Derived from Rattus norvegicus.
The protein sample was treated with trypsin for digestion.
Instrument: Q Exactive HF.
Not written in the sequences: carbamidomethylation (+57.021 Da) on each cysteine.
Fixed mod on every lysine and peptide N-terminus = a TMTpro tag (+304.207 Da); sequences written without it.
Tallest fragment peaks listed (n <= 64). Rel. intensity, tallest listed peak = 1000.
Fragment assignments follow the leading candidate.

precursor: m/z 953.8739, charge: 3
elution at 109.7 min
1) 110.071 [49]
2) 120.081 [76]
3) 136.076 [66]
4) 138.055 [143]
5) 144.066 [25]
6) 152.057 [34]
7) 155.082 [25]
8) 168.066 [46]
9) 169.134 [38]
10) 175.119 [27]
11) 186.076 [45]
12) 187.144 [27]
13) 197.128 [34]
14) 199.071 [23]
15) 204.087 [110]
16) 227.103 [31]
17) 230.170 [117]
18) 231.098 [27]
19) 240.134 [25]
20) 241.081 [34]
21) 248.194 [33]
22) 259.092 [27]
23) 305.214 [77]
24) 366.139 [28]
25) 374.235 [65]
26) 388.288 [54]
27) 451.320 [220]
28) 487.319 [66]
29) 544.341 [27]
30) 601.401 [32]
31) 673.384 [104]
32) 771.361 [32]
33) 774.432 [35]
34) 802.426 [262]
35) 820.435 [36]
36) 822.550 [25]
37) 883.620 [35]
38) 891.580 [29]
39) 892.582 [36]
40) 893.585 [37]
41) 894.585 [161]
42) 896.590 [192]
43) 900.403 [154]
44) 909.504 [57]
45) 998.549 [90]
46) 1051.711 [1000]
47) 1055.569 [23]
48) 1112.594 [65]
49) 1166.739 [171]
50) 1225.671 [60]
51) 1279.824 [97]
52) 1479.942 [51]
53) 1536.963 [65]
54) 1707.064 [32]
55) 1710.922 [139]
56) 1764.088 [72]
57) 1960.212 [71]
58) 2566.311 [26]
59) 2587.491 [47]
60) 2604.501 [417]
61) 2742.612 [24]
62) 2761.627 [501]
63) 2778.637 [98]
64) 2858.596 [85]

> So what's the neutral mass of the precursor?
Taking the proton mass 1.00728 off the m/z and then multiplying by 3 gives 2858.600 Da.

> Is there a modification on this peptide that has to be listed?
Yes, specifically phosphorylation on S1.

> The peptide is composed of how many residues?
The peptide is 19 residues long.

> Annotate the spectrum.
451.320 = y1, 883.620 = y2, 1051.711 = y4, 1166.739 = y5, 1279.824 = y6, 1479.942 = y8, 1536.963 = y9, 1707.064 = y11, 1764.088 = y12, 1960.212 = y14, 771.361 = b4, 900.403 = b5, 487.319 = b2-H3PO4, 544.341 = b3-H3PO4, 673.384 = b4-H3PO4, 802.426 = b5-H3PO4, 998.549 = b7-H3PO4, 1055.569 = b8-H3PO4, 1112.594 = b9-H3PO4, 1225.671 = b10-H3PO4, 1710.922 = b15-H3PO4, 169.134 = internal-PV-CO, 197.128 = internal-PV, 227.103 = internal-EP, 231.098 = internal-EE-CO, 241.081 = internal-EE-H2O, 259.092 = internal-EE, 601.401 = internal-PAK, 305.214 = tag ion

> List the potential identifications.
1. S[Phospho]LGEEPVGGLGSLLDPAKK, probability 0.99

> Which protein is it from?
SH3 and multiple ankyrin repeat domains protein 3 (Shank3, Q9JLU4), residues 1511 to 1529 (shared; other genes: 1).

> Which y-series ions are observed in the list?
y1, y2, y4, y5, y6, y8, y9, y11, y12 and y14.

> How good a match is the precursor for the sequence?
The calculated m/z comes out at 953.8731, for an error of +0.8 ppm.